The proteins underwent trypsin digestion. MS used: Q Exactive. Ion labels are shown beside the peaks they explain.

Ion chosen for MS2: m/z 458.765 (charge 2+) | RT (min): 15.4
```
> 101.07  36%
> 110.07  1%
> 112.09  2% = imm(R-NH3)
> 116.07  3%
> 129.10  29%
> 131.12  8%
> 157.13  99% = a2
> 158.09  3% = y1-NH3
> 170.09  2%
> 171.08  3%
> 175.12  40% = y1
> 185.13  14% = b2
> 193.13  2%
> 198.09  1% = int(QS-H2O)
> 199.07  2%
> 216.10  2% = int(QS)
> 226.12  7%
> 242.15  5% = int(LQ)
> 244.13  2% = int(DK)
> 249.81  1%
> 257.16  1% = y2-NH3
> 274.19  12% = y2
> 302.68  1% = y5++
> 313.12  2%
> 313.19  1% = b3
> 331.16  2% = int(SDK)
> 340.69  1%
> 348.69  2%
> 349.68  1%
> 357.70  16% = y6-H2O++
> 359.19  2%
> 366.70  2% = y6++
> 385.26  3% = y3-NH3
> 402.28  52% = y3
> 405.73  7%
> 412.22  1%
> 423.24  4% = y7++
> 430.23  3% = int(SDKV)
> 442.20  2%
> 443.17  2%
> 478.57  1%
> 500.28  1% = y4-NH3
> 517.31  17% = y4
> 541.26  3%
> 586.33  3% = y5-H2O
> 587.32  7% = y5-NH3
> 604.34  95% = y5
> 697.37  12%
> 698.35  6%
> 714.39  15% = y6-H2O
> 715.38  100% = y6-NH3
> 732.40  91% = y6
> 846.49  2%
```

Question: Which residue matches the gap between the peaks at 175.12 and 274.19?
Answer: gap=99.07; residue=valine (V); residue mass=99.07

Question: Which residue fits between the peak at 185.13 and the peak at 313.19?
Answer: The gap amounts to 128.06; the matching residue is glutamine (Q) at residue mass 128.06.

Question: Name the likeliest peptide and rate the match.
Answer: {"ALQSDKVR": 0.99}